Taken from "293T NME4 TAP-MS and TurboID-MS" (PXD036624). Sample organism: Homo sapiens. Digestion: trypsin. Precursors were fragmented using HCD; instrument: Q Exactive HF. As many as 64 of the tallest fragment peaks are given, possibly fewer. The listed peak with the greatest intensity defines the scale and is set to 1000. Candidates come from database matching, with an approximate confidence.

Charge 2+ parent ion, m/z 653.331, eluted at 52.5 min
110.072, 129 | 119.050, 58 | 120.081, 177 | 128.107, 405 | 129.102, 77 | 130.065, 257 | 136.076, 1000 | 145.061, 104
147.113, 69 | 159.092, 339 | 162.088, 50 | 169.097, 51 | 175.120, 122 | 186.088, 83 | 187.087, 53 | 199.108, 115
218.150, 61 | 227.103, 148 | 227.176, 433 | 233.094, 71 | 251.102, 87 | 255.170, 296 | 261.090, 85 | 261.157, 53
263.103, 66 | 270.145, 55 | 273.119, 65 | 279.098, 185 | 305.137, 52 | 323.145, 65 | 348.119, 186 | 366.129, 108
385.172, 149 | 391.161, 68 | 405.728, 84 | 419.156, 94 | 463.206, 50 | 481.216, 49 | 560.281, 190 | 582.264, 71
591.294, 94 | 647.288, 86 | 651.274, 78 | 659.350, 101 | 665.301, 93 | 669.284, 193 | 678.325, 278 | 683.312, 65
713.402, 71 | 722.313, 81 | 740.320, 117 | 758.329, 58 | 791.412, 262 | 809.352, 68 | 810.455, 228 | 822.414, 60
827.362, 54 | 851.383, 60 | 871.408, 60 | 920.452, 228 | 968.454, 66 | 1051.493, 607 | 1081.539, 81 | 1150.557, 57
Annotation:
175.120 → y1
591.294 → y5
678.325 → y6
791.412 → y7
920.452 → y8
1051.493 → y9
1150.557 → y10
255.170 → b2
128.107 → a1
227.176 → a2
Candidate peptides:
  [Acetyl]-LVMELSGEMVR - 80%
  something else - 20%
Neutral mass: 1304.647 Da